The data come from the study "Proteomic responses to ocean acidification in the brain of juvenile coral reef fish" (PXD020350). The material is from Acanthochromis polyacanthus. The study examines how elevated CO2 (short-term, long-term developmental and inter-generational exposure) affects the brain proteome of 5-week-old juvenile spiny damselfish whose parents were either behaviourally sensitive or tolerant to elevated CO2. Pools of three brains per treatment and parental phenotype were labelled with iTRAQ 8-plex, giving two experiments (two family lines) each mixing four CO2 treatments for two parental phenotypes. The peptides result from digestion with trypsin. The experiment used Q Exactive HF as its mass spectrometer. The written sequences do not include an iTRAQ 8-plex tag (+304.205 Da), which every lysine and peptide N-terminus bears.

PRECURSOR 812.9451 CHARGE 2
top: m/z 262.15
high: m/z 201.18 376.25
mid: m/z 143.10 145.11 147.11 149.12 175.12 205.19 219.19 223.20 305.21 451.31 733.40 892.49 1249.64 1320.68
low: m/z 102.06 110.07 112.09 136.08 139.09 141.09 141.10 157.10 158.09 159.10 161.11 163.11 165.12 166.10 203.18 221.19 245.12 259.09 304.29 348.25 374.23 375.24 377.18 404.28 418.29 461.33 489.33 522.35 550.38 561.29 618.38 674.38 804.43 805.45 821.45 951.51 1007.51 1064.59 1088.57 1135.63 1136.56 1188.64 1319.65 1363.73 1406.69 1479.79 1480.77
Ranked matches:
1) ALEDAFLAIDSR	99%
Modifications: only the fixed ones; Calculated monoisotopic mass: 1623.8775 Da; Bonds covered: 11 of 11; From protein: Protein phosphatase 1G (A0A3Q1FMG2); Taxon: Acanthochromis polyacanthus
Matched peaks:
102.06: imm. E
112.09: imm. R-NH3
158.09: y1-NH3+
175.12: y1+
245.12: y2-NH3+
262.15: y2+
305.21: tag ion
348.25: a1+
376.25: b1+
377.18: y3+
461.33: a2+
489.33: b2+
561.29: y5+
618.38: b3+
674.38: y6+
733.40: b4+
804.43: b5+
821.45: y7+
892.49: y8+
951.51: b6+
1007.51: y9+
1064.59: b7+
1135.63: b8+
1136.56: y10+
1249.64: y11+
1363.73: b10+